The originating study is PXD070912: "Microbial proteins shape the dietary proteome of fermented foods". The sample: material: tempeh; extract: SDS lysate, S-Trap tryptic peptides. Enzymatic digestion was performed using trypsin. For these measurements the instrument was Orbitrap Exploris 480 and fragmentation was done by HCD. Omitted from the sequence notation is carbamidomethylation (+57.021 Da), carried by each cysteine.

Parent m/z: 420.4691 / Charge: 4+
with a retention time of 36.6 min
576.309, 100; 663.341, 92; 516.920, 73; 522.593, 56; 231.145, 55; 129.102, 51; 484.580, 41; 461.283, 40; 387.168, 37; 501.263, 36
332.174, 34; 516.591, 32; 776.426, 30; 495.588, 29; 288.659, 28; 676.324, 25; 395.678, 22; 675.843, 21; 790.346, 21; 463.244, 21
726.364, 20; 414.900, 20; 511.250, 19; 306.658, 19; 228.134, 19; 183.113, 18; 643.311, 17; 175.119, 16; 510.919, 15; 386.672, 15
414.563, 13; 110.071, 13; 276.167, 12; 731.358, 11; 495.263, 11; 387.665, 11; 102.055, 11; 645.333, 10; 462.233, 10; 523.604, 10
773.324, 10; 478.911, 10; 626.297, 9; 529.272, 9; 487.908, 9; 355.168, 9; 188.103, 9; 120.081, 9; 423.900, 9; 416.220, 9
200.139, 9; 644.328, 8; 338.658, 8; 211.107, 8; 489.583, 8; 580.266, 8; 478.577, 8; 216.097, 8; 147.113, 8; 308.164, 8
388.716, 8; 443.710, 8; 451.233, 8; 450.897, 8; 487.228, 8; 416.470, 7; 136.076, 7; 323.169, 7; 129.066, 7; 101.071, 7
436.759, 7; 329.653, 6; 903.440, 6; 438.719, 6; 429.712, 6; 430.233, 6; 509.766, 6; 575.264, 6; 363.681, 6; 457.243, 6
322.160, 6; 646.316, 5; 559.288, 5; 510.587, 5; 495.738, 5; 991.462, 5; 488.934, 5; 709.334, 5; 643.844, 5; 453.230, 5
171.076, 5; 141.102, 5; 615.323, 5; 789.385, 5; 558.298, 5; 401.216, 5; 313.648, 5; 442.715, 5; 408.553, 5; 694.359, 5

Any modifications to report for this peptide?
Yes, modified as follows: oxidation on M8.

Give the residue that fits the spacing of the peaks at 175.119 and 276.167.
They sit 101.048 apart, and that matches threonine (T) (residue mass 101.048).

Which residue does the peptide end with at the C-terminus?
The residue is arginine (R).

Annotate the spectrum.
y1: 175.119
y2: 276.167
y4: 461.283
y4 2+: 231.145
y5: 576.309
y5 2+: 288.659
y6: 663.341
y6 2+: 332.174
y7: 776.426
y7 2+: 388.716
y8 2+: 462.233
y12 2+: 675.843
y12 3+: 450.897
y13 2+: 726.364
y13 3+: 484.580
y14 3+: 522.593
b2: 228.134
b8: 903.440
y5-H2O: 558.298
y5-NH3: 559.288
y6-H2O: 645.333
y6-NH3: 646.316
y6-H2O 2+: 323.169
y8-CH4SO 2+: 430.233
y8-H2O 2+: 453.230
y12-CH4SO 2+: 643.844
b2-NH3: 211.107
b8-NH3 2+: 443.710
a2: 200.139
int. NT-CO: 188.103
int. NT: 216.097
int. NTDR: 487.228
y12 3+ 13C: 451.233

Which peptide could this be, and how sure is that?
* INTDRGVM(+15.99)LSDGKTR - 0.99

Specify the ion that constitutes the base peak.
The signal at m/z 576.309 corresponds to y5, namely the last 5 residues (DGKTR), charge 1+.

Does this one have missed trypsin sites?
Missed sites: 2, after R5 and K13.

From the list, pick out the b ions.
b2 and b8.